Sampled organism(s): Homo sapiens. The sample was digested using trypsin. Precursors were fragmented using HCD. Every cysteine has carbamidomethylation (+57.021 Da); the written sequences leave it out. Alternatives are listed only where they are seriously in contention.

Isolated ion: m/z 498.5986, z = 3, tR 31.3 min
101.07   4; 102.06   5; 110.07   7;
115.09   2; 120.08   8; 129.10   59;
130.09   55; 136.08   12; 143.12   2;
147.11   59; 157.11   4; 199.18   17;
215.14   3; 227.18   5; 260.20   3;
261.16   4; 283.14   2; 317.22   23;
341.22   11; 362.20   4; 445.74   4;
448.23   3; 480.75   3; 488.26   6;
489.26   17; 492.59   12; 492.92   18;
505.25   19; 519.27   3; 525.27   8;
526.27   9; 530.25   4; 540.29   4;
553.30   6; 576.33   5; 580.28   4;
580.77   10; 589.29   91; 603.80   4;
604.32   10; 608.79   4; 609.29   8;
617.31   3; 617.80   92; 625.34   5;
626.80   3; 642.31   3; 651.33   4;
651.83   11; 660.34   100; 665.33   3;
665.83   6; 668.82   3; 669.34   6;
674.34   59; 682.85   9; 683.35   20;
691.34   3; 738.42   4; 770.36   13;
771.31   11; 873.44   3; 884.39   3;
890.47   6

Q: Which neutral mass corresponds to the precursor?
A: (m/z − 1.00728) × 3 = 1492.774 Da.

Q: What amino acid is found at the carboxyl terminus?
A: K (lysine).

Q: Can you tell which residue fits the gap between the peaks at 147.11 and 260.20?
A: Observed 113.09, residue mass 113.08, matched to leucine or isoleucine (L/I).

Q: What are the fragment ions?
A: [(147.11, "y1 +K"), (260.20, "y2 +L"), (317.22, "y3 +G"), (890.47, "y8"), (445.74, "y8²⁺"), (669.34, "y13²⁺"), (448.23, "b4"), (505.25, "b5 +G"), (604.32, "b6 +V"), (488.26, "b9²⁺ +SQR"), (589.29, "b11²⁺ +SD"), (617.80, "b12²⁺ +G"), (674.34, "b13²⁺ +L"), (129.10, "y1-H2O"), (130.09, "y1-NH3"), (873.44, "y8-NH3"), (617.31, "y12-NH3²⁺"), (660.34, "y13-H2O²⁺"), (580.28, "b11-H2O²⁺"), (580.77, "b11-NH3²⁺"), (608.79, "b12-H2O²⁺"), (609.29, "b12-NH3²⁺"), (665.33, "b13-H2O²⁺"), (665.83, "b13-NH3²⁺"), (492.59, "p-H2O³⁺"), (492.92, "p-NH3³⁺"), (101.07, "immonium Q"), (120.08, "immonium F")]

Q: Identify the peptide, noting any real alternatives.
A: RSGFGVSQRSDGLK
Confidence: 99%

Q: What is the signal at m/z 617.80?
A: The signal at m/z 617.80 corresponds to b12²⁺, namely the first 12 residues (RSGFGVSQRSDG), charge 2+.